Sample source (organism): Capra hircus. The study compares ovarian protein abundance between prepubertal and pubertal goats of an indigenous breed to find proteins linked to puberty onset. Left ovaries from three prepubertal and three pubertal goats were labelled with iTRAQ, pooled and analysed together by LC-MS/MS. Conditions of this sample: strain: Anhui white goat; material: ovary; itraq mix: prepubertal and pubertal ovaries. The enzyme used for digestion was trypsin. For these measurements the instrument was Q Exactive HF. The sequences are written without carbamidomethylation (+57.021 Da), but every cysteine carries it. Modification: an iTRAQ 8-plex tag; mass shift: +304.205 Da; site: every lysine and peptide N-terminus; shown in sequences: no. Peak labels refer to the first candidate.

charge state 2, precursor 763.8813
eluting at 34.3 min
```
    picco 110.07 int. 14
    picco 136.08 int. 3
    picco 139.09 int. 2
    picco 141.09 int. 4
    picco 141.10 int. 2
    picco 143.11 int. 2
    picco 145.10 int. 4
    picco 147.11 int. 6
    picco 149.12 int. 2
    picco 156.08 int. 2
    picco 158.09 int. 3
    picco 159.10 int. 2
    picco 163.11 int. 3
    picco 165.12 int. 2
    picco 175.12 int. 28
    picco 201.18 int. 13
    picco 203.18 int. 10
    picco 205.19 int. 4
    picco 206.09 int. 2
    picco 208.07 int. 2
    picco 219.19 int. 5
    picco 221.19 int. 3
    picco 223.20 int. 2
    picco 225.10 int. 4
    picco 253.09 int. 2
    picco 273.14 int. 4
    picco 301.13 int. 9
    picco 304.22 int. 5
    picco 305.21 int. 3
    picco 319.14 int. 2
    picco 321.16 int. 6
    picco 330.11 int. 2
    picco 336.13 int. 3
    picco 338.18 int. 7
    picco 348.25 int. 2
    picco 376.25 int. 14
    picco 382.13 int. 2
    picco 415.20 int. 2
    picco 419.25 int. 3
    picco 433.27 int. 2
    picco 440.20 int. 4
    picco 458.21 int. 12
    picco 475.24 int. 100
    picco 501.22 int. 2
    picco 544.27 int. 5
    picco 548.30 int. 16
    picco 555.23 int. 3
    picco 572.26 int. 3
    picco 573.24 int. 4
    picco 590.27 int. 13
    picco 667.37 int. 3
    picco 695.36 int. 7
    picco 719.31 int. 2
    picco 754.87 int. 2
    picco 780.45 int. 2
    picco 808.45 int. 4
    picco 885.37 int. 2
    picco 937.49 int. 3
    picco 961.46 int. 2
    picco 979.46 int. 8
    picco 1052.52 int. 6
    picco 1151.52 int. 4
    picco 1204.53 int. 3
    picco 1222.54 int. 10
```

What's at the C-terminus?
That is arginine (R).

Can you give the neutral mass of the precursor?
Result 1525.748 Da; calc: (m/z − 1.00728) × 2.

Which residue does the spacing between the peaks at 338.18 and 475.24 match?
Measured gap 137.06 versus residue mass 137.06: a match to histidine (H).

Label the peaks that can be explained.
m/z 175.12: y1 +R
m/z 338.18: y2 +Y
m/z 475.24: y3 +H
m/z 590.27: y4 +N(deam)
m/z 719.31: y5 +E
m/z 979.46: y7 +FL
m/z 1151.52: y9 +GD
m/z 376.25: b1 +A
m/z 433.27: b2 +G
m/z 548.30: b3 +D
m/z 695.36: b4 +F
m/z 808.45: b5 +L
m/z 937.49: b6 +E
m/z 1052.52: b7 +N(deam)
m/z 158.09: y1-NH3
m/z 321.16: y2-NH3
m/z 458.21: y3-NH3
m/z 573.24: y4-NH3
m/z 961.46: y7-H2O
m/z 348.25: a1
m/z 667.37: a4
m/z 780.45: a5
m/z 754.87: prec-H2O++
m/z 225.10: internal N(deam)H-CO
m/z 253.09: internal N(deam)H
m/z 273.14: internal HY-CO
m/z 301.13: internal HY
m/z 382.13: internal EN(deam)H
m/z 110.07: immonium H
m/z 136.08: immonium Y
m/z 305.21: tag ion

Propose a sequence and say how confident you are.
AGDFLEN(deam)HYR [0.99]

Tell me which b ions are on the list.
b1, b2, b3, b4, b5, b6 and b7.

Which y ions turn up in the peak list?
y1, y2, y3, y4, y5, y7 and y9.

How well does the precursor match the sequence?
The calculated m/z equals 763.8807; accordingly, the error equals +0.8 ppm.